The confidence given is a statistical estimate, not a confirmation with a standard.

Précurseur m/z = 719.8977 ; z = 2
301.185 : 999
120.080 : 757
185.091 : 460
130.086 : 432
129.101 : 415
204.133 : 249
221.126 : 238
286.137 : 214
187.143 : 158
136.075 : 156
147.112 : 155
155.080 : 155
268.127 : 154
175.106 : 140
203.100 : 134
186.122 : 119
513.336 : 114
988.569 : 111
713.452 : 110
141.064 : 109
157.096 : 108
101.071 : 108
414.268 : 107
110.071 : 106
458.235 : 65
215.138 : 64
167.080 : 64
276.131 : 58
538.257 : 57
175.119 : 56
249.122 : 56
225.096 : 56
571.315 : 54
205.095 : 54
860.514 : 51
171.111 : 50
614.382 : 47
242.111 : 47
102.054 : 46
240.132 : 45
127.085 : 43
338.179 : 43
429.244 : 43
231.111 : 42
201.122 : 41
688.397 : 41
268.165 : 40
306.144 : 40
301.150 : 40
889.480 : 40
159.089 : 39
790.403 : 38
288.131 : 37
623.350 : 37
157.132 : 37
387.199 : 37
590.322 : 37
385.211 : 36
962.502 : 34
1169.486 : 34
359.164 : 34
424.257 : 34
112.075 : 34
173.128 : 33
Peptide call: TTTFGAFVSLLPGK (high)
PTMs: none
Elemental formula: C68H107N15O19
Calculated monoisotopic mass: 1437.7868 Da
Matched intensity: 70%
Backbone bonds with an ion: 9 of 13
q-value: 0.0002
Precursor neutral mass: 1437.781 Da
Identified fragments: 301.185 is y(3), 120.080 is immonium F, 185.091 is b(2)-H2O, 130.086 is y(1)-NH3, 129.101 is y(1)-H2O, 204.133 is y(2), 221.126 is TF-CO internal, 286.137 is b(3)-H2O, 147.112 is y(1), 155.080 is PG internal, 175.106 is a(2), 203.100 is b(2), 186.122 is y(2)-H2O, 988.569 is y(10), 713.452 is y(7), 414.268 is y(4), 276.131 is FGA internal, 249.122 is TF internal, 205.095 is FG internal, 860.514 is y(8), 614.382 is y(6), 127.085 is PG-CO internal, 231.111 is TF-H2O internal, 201.122 is SL internal, 268.165 is LPG internal, 306.144 is TFG internal, 288.131 is TFG-H2O internal, 173.128 is SL-CO internal

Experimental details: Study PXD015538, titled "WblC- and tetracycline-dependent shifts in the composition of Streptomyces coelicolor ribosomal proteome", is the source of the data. The specimen is from Streptomyces coelicolor A3(2). Sample conditions: strain: A3(2); material: 70S ribosome fraction; genotype: wild type; treatment: untreated. Peptides were generated by digestion with trypsin. Precursors were fragmented using HCD; instrument: Q Exactive.